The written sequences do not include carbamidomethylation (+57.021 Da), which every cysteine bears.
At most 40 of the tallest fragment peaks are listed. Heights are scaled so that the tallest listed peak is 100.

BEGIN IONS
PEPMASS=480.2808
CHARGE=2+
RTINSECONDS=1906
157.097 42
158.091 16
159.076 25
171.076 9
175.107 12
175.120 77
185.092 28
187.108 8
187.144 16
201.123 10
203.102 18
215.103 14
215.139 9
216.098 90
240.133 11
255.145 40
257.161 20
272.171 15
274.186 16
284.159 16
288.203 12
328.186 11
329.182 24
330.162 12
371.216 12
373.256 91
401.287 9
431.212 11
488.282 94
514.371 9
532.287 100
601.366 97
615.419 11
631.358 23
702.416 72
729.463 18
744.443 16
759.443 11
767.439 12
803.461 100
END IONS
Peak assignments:
175.12	y1+ +R
274.19	y2+ +V
373.26	y3+ +V
488.28	y4+ +D
601.37	y5+ +L
702.42	y6+ +T
803.46	y7+ +T
157.10	b2+ +GV
158.09	y1-NH3+
257.16	y2-NH3+
240.13	b3-H2O+
175.11	internal TT-CO
185.09	internal TT-H2O
187.11	internal DV-CO
187.14	internal TL-CO
201.12	internal VT
203.10	internal TT
215.10	internal DV
215.14	internal TL
328.19	internal LDV
431.21	internal TTLD
Possible peptides:
1. GVTTLDVVR: firm, 99%
Modifications: none
Molecular formula: C41H74N12O14
Calculated monoisotopic mass: 958.5447 Da
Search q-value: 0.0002
Source protein: Malate dehydrogenase (MMYC01_200579, A0A175WGL9)
Neutral mass: 958.547 Da
Peptide ends: one end was not made by the enzyme

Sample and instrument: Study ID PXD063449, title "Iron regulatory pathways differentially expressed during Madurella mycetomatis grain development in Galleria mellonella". Sample: Madurella mycetomatis. Conditions of this sample: strain: MM55; material: mycelia; treatment: iron limitation; time: 7 days; medium: iron-deplete yeast nitrogen base with glucose and glutamine, pH 6.5; extract: SDS lysate, FASP tryptic digest. Digestion was done with trypsin. Instrument = Q Exactive; fragmentation = HCD.